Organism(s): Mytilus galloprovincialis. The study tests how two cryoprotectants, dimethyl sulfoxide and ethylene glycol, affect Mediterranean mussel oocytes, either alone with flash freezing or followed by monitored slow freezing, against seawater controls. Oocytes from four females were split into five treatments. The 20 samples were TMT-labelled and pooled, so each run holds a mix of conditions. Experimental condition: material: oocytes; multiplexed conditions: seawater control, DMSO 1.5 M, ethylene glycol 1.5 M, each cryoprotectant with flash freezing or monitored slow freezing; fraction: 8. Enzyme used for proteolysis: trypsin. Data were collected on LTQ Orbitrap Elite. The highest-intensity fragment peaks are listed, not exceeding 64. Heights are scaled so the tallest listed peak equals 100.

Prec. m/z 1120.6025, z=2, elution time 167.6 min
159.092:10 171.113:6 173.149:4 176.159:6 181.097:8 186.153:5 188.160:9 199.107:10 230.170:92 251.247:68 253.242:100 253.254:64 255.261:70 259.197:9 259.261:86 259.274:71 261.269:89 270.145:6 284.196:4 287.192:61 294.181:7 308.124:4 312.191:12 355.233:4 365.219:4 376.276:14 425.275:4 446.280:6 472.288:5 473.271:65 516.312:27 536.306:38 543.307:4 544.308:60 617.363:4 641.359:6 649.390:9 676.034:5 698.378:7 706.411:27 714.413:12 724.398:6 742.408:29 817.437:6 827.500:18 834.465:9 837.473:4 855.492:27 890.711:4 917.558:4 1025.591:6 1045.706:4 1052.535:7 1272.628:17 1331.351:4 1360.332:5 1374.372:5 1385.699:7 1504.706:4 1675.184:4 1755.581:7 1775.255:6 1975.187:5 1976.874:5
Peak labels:
376.276 → y1
536.306 → y2
649.390 → y3
706.411 → y4
834.465 → y5
1052.535 → y7
1272.628 → y9
1385.699 → y10
287.192 → b1
473.271 → b2
544.308 → b3
641.359 → b4
742.408 → b5
855.492 → b6
1025.591 → b8
817.437 → y5-NH3
724.398 → b5-H2O
837.473 → b6-H2O
259.197 → a1
516.312 → a3
714.413 → a5
827.500 → a6
270.145 → int. APT
284.196 → int. LIG
294.181 → int. PTL-H2O
308.124 → int. GYS
312.191 → int. PTL
425.275 → int. PTLI
159.092 → immonium W
230.170 → intact tag
Candidate: (tmt)-GWAPTLIGYSMQGIC(cam)K(tmt) (confidence 99%)
PTMs: a TMT 6/10/11-plex tag on the N-terminus, carbamidomethylation on C15 and a TMT 6/10/11-plex tag on K16 | Formula: C96[13C]8H164N22[15N]2O26S2 | Explained intensity: 47% | Bonds covered: 14 of 15 | Protein's organism: Mytilus galloprovincialis | Observed mass: 2239.190 Da | Residues whose order the peaks leave open: S10-M11